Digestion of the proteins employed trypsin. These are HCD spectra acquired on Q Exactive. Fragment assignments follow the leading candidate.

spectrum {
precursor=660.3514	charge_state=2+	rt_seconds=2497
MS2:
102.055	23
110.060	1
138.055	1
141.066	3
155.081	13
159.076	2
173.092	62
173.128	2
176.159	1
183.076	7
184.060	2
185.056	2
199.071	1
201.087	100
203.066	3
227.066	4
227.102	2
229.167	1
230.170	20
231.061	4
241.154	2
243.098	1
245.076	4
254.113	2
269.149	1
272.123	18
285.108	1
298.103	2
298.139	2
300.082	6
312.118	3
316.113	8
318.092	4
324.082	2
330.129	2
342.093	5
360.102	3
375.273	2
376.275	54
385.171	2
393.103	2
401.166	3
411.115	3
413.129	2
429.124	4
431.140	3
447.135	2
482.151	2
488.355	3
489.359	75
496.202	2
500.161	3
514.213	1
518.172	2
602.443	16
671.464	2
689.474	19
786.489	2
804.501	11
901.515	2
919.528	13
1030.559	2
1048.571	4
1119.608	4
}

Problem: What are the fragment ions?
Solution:
376.275,y1+ +K(+229.16)
489.359,y2+ +L
602.443,y3+ +I
689.474,y4+ +S
804.501,y5+ +D
919.528,y6+ +D
1048.571,y7+ +E
1119.608,y8+ +A
201.087,b2+ +AE
272.123,b3+ +A
401.166,b4+ +E
671.464,y4-H2O+
786.489,y5-H2O+
901.515,y6-H2O+
1030.559,y7-H2O+
183.076,b2-H2O+
254.113,b3-H2O+
173.092,a2+
185.056,int. DS-H2O
203.066,int. DS
227.066,int. ED-H2O
231.061,int. DD
245.076,int. ED
298.103,int. AED-H2O
300.082,int. DDS-H2O
312.118,int. EAE-H2O
316.113,int. AED
318.092,int. DDS
330.129,int. EAE
342.093,int. EDD-H2O
360.102,int. EDD
431.140,int. AEDD
447.135,int. EDDS
102.055,E immonium
230.170,intact tag

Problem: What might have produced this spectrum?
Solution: AEAEDDSILK(+229.16)
Match probability: 99%

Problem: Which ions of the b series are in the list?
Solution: b2, b3 and b4.